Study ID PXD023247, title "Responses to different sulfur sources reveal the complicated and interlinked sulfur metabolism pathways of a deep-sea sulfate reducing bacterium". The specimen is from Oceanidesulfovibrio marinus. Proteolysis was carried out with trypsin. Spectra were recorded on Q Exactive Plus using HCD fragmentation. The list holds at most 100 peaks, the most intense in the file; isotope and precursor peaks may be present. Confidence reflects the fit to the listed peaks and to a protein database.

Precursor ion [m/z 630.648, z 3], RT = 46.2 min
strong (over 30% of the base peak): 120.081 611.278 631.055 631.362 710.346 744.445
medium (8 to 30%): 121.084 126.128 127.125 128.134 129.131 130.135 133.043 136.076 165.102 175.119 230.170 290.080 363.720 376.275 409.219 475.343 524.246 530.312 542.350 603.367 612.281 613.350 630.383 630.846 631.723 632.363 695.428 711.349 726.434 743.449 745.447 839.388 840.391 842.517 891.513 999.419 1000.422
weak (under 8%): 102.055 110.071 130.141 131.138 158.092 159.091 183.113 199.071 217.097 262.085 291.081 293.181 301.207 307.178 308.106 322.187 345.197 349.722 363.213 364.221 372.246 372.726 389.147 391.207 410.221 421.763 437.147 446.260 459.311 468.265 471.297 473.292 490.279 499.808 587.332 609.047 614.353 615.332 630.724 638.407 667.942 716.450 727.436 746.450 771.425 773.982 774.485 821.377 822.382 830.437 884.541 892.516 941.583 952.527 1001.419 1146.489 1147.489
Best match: [+229.1629]-AATGTLFC[+57.0215]EVSDSFR
Posterior probability: 0.99
Monoisotopic mass: 1888.9192 Da
Share of listed intensity explained: 64%
Bonds covered: 13 of 14
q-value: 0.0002
Protein: N-acetyl-gamma-glutamyl-phosphate reductase (argC, A0A6P1ZKI7)
Location: 192-206
Species: Oceanidesulfovibrio marinus
Order not fixed by the main ion series: T5-L6
What each peak is:
- 102.055: immonium E
- 120.081: immonium F
- 121.084: immonium F isotope
- 126.128: tag reporter
- 127.125: tag reporter
- 128.134: tag reporter
- 129.131: tag reporter
- 130.135: tag reporter
- 130.141: tag reporter
- 131.138: tag reporter
- 133.043: immonium C(cam)
- 158.092: y1-NH3
- 175.119: y1
- 230.170: tag ion
- 262.085: int(C[+57.0215]E-CO)
- 290.080: int(C[+57.0215]E)
- 291.081: int(C[+57.0215]E) isotope
- 301.207: b1
- 308.106: int(FC[+57.0215])
- 322.187: y2
- 372.246: b2
- 389.147: int(C[+57.0215]EV)
- 391.207: y3-H2O
- 409.219: y3
- 410.221: y3 isotope
- 437.147: int(FC[+57.0215]E)
- 473.292: b3
- 524.246: y4
- 530.312: b4
- 611.278: y5
- 612.281: y5 isotope
- 613.350: b5-H2O
- 614.353: b5-H2O isotope
- 710.346: y6
- 711.349: y6 isotope
- 716.450: a6
- 726.434: b6-H2O
- 727.436: b6-H2O isotope
- 744.445: b6
- 745.447: b6 isotope
- 746.450: b6 2nd isotope
- 821.377: y7-H2O
- 822.382: y7-H2O isotope
- 839.388: y7
- 840.391: y7 isotope
- 891.513: b7
- 892.516: b7 isotope
- 999.419: y8
- 1000.422: y8 isotope
- 1001.419: y8 2nd isotope
- 1146.489: y9
- 1147.489: y9 isotope